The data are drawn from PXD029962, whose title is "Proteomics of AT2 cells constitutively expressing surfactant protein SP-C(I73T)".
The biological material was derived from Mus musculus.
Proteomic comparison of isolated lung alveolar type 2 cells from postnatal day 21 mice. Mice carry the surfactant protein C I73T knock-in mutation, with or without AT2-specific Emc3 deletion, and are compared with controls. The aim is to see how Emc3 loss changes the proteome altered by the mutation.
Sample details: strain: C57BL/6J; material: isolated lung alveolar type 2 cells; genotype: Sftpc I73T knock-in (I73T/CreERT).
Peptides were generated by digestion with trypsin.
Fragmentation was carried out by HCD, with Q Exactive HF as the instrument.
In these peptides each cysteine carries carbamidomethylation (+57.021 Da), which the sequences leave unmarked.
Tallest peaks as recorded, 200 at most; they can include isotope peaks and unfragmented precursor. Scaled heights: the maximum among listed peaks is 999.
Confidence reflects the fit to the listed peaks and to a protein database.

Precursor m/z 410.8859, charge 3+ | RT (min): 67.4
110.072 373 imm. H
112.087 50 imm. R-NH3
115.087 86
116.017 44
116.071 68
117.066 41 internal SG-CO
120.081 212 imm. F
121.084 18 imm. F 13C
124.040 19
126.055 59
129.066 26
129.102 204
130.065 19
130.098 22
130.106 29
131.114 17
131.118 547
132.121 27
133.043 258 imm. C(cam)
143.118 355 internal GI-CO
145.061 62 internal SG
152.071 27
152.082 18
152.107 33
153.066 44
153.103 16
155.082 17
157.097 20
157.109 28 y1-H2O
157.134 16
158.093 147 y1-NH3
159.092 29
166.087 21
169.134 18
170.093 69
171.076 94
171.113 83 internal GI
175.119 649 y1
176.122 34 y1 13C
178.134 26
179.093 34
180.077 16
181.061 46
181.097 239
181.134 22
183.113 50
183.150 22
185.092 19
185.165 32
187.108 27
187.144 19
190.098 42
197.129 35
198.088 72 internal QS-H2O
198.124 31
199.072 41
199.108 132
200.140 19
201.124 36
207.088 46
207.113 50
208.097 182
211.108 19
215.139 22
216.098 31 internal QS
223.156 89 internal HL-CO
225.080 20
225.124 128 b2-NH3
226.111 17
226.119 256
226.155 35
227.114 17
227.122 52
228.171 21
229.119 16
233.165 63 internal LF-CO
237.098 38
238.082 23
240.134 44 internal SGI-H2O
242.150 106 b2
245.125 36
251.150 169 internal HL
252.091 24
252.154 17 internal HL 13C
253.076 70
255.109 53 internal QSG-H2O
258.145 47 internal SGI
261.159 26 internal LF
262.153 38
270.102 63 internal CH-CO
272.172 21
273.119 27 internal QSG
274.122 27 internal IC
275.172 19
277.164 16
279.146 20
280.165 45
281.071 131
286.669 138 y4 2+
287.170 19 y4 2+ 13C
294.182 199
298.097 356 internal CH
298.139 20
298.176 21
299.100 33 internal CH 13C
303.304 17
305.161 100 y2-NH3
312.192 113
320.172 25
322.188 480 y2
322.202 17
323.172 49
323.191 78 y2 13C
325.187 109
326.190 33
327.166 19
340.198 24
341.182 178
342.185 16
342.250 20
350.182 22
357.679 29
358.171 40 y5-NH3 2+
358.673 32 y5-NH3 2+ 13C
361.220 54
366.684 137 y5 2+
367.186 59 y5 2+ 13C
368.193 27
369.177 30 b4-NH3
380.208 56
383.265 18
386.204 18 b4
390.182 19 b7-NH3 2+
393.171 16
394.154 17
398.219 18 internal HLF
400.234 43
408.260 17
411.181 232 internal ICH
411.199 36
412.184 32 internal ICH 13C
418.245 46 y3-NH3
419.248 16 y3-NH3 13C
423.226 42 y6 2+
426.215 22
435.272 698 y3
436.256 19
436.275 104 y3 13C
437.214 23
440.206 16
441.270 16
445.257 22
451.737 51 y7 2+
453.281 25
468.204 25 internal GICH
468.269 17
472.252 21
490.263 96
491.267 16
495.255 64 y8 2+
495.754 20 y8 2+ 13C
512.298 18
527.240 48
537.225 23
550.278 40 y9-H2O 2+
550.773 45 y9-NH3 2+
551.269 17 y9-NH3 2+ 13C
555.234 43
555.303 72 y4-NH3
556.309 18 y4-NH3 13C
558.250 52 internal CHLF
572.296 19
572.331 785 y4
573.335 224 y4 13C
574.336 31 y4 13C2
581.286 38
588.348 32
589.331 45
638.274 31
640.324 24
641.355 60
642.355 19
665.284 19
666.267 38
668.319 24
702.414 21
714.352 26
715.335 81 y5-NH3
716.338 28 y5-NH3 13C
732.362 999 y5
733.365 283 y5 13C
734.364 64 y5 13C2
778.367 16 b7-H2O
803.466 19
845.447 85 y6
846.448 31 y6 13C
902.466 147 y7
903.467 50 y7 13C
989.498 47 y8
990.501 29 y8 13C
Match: LQSGICHLFR
Posterior probability: 0.99
Molecular formula: C54H87N17O14S
Theoretical neutral mass: 1229.6339 Da
Organism: Mus musculus
Observed mass: 1229.636 Da
Order taken from the database: L1-Q2
Probably co-isolated: KVPQVSTPTLVEVSR/4 at m/z 410.74, with 228.17: b2; 262.15: y2; 361.22: y3; 453.28: b4; 490.26: y4; 589.33: y5; 702.41: y6; 803.47: y7